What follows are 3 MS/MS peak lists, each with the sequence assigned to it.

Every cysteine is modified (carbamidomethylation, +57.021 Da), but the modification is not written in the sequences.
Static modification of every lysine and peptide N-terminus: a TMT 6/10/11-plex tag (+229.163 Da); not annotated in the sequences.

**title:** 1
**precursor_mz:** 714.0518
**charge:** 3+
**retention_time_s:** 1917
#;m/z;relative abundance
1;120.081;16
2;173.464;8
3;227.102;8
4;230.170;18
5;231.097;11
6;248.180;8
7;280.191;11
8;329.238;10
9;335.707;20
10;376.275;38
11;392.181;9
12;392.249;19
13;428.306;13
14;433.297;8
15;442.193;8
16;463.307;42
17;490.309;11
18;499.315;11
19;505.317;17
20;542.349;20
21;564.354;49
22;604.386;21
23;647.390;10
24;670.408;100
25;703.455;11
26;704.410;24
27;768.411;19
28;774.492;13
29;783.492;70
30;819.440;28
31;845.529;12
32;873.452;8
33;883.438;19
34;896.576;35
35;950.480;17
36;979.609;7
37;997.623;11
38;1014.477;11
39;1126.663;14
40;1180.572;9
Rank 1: VVNQLLTEMDGM(ox)TSK
Probability: 99%
Precursor mass error: +0.7 ppm
Protein match: Putative cell division control protein (CTHT_0027280, G0S6Y2)
Fragment assignments:
376.275  y1
463.307  y2
564.354  y3
768.411  y5
883.438  y6
1014.477  y7
329.238  b1
428.306  b2
542.349  b3
670.408  b4
783.492  b5
896.576  b6
997.623  b7
1126.663  b8
647.390  y4-CH4SO
704.410  y5-CH4SO
819.440  y6-CH4SO
950.480  y7-CH4SO
1180.572  y9-CH4SO
979.609  b7-H2O
231.097  int(TE)
230.170  cleaved tag

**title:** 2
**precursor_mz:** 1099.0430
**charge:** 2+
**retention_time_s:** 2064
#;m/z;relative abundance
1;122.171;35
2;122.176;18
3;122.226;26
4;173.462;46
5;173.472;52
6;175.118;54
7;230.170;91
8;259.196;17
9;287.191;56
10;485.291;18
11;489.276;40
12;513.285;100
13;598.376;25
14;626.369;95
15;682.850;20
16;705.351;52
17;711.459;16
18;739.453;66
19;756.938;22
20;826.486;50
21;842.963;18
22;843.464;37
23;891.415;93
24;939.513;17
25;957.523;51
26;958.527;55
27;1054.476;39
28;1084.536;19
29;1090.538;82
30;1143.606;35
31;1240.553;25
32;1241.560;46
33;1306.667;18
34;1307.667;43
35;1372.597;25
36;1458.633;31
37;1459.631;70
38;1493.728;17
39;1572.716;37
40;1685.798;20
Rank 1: GPELLSMW(ox)FGESESNIR
Probability: 95%
Precursor mass error: -0.4 ppm
Protein match: Putative cell division control protein (CTHT_0027280, G0S6Y2)
Fragment assignments:
175.118  y1
489.276  y4
705.351  y6
891.415  y8
1240.553  y10
1458.633  y12
287.191  b1
513.285  b3
626.369  b4
739.453  b5
826.486  b6
957.523  b7
1306.667  b9
939.513  b7-H2O
259.196  a1
485.291  a3
598.376  a4
711.459  a5
230.170  cleaved tag
958.527  b7 13C

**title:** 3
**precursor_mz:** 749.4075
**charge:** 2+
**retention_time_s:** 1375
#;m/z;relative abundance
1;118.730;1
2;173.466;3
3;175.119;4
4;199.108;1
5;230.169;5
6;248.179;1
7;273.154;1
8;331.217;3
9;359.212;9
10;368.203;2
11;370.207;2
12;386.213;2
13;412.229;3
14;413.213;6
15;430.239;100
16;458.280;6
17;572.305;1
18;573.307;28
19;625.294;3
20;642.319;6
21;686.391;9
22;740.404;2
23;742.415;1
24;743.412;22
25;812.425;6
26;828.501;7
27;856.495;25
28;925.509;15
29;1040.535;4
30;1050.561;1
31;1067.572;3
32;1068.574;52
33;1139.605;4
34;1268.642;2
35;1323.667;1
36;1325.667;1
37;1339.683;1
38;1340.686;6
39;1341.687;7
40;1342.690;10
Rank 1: EVDIGIPDPTGR
Probability: 99%
Precursor mass error: -2.2 ppm
Protein match: Putative cell division control protein (CTHT_0027280, G0S6Y2)
Fragment assignments:
175.119  y1
430.239  y4
642.319  y6
812.425  y8
925.509  y9
1040.535  y10
1139.605  y11
359.212  b1
458.280  b2
573.307  b3
686.391  b4
743.412  b5
856.495  b6
1068.574  b8
412.229  y4-H2O
413.213  y4-NH3
625.294  y6-NH3
1050.561  b8-H2O
331.217  a1
828.501  a6
740.404  precursor-H2O^2
199.108  int(PT)
230.169  cleaved tag

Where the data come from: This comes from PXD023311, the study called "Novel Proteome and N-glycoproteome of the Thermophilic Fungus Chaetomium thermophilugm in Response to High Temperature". Material from Thermochaetoides thermophila was analysed. Cleavage enzyme: trypsin. The peptide ions were fragmented by HCD; the mass spectrometer was Q Exactive Plus.